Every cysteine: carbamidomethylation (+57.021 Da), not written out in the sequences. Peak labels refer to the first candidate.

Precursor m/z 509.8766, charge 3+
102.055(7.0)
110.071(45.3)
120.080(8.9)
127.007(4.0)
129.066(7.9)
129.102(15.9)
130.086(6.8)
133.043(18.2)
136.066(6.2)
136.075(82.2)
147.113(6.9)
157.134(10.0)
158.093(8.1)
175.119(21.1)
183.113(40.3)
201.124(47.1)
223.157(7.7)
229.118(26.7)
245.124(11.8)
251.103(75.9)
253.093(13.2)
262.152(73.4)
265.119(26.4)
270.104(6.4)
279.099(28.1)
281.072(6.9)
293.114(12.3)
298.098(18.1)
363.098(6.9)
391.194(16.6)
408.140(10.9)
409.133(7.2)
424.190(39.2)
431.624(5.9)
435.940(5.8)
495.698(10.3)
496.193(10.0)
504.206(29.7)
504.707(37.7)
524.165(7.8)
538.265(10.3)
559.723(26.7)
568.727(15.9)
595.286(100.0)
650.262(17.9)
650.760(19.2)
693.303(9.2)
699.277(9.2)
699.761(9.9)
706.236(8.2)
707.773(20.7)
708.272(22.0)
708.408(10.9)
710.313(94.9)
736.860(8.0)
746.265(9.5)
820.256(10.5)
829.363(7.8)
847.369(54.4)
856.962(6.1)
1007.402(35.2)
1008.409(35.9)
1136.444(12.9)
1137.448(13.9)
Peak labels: [(175.119, "y(1) +R"), (262.152, "y(2) +S"), (391.194, "y(3) +E"), (538.265, "y(4) +F"), (595.286, "y(5) +G"), (710.313, "y(6) +D"), (847.369, "y(7) +H"), (424.190, "y(7)^2+"), (1007.402, "y(8) +C"), (504.206, "y(8)^2+"), (1136.444, "y(9) +E"), (568.727, "y(9)^2+"), (650.262, "y(10)^2+ +Y"), (707.773, "y(11)^2+ +D"), (229.118, "b(2) +LD"), (158.093, "y(1)-17"), (245.124, "y(2)-17"), (829.363, "y(7)-18"), (495.698, "y(8)-17^2+"), (559.723, "y(9)-18^2+"), (201.124, "a(2)"), (251.103, "DY-28 internal"), (253.093, "HD internal"), (265.119, "YE-28 internal"), (270.104, "CH-28 internal"), (279.099, "DY internal"), (293.114, "YE internal"), (298.098, "CH internal"), (408.140, "DYE internal"), (102.055, "imm(E)"), (110.071, "imm(H)"), (120.080, "imm(F)"), (133.043, "imm(C(cam))"), (136.075, "imm(Y)"), (504.707, "y(8)^2+ 13C"), (650.760, "y(10)^2+ 13C"), (708.272, "y(11)^2+ 13C"), (1008.409, "y(8) 13C"), (1137.448, "y(9) 13C")]
Best candidate: LDYECHDGFESR 0.99
Modifications: only the fixed ones; Elemental formula: C64H90N18O24S; Precursor error: -1.1 ppm; Share of listed intensity explained: 83%; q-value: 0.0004; From protein: Complement factor H isoform X1 (CFH, A0A6P9ETT6); Protein positions: 230-241; Taxon: Zalophus californianus; Stretches of unproven order: none

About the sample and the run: Sampled organism(s): Zalophus californianus. Protein cleavage by trypsin. Note that the instrument was Orbitrap Fusion Lumos.